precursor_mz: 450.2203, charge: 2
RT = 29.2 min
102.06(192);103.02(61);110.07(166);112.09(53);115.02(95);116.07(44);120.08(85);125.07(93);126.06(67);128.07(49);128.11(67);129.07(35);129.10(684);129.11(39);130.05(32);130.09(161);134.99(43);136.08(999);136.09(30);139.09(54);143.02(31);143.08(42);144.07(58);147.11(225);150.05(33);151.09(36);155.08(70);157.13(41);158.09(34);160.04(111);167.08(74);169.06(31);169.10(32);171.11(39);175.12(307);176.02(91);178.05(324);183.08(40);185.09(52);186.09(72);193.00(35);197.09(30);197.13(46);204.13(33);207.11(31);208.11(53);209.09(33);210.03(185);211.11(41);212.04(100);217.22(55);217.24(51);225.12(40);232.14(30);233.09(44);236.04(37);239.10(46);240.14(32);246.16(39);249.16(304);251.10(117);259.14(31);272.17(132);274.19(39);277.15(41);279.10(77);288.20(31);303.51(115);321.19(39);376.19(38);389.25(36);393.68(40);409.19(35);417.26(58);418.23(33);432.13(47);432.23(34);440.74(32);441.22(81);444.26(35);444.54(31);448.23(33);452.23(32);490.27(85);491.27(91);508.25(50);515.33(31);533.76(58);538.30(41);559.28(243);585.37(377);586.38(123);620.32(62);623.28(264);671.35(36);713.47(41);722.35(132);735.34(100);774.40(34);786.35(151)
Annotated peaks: 175.12 -> y1; 274.19 -> y2; 508.25 -> y4; 623.28 -> y5; 786.35 -> y6; 393.68 -> y6++; 277.15 -> b2; 158.09 -> y1-NH3; 444.26 -> y4-CH4SO; 559.28 -> y5-CH4SO; 722.35 -> y6-CH4SO; 259.14 -> b2-H2O; 249.16 -> a2; 112.09 -> immonium R-NH3; 129.11 -> immonium R; 136.08 -> immonium Y
Interpretation: LYDM(ox)SVR (confident)
PTMs: oxidation on M4 | Mass error: +4.7 ppm | Bond coverage: 5 of 6 | Precursor neutral mass: 898.426 Da | Residues the ladder does not order: M4-S5

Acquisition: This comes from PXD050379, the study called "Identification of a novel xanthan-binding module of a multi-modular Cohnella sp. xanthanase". Sample source (organism): Cohnella sp. Sample conditions: strain: 56 VKM B-36720; genome: JAZDQE000000000; material: culture supernatant (secretome); extract: in-gel tryptic digest. Proteolytic enzyme: trypsin. Instrument used: Q Exactive HF. Fragmentation used: HCD.